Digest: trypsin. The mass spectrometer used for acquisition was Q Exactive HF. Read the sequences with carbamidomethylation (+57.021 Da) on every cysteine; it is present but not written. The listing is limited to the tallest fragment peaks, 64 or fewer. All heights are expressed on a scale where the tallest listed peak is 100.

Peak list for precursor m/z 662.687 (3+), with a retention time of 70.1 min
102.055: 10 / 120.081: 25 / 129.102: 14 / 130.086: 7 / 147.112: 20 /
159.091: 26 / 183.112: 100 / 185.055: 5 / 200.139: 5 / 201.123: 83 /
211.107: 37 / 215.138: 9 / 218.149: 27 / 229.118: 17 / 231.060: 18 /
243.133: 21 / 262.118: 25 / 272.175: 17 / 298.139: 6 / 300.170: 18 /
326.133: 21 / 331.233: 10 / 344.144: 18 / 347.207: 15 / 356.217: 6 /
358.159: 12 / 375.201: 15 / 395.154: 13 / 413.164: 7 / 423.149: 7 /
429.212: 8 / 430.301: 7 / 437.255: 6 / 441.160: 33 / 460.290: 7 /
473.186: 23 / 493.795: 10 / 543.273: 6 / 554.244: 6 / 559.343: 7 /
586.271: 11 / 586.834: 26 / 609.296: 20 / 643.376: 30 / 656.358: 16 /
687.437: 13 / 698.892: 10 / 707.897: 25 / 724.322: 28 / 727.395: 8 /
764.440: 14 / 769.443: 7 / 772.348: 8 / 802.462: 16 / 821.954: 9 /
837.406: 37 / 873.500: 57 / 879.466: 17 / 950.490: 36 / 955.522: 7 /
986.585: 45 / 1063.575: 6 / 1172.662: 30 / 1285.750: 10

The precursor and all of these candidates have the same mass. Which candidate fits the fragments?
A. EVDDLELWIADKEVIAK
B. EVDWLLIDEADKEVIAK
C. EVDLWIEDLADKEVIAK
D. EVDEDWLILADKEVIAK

A, i.e. EVDDLELWIADKEVIAK. The b and y ions that match come to 21 for A, 13 for B, 15 for C and 16 for D.

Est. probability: 99%
Peak assignments:
a1+ 102.06
y1-H2O+ 129.10
y1-NH3+ 130.09
y1+ 147.11
immonium W 159.09
y2-H2O+ 200.14
a2+ 201.12
b2-H2O+ 211.11
int LE-CO 215.14
y2+ 218.15
b2+ 229.12
int DD 231.06
int LE 243.13
int LW-CO 272.18
int LW 300.17
b3-H2O+ 326.13
y3+ 331.23
b3+ 344.14
int LEL 356.22
int DLE 358.16
int ELW 429.21
y4+ 430.30
y8++ 437.26
b4-H2O+ 441.16
int DDLE 473.19
y9++ 493.80
b5-H2O+ 554.24
y5+ 559.34
y10++ 586.83
y11++ 643.38
y6+ 687.44
y12-H2O++ 698.89
y12++ 707.90
y13++ 764.44
y7+ 802.46
y14++ 821.95
y8+ 873.50
y15++ 879.47
y9+ 986.59
y10+ 1172.66
y11+ 1285.75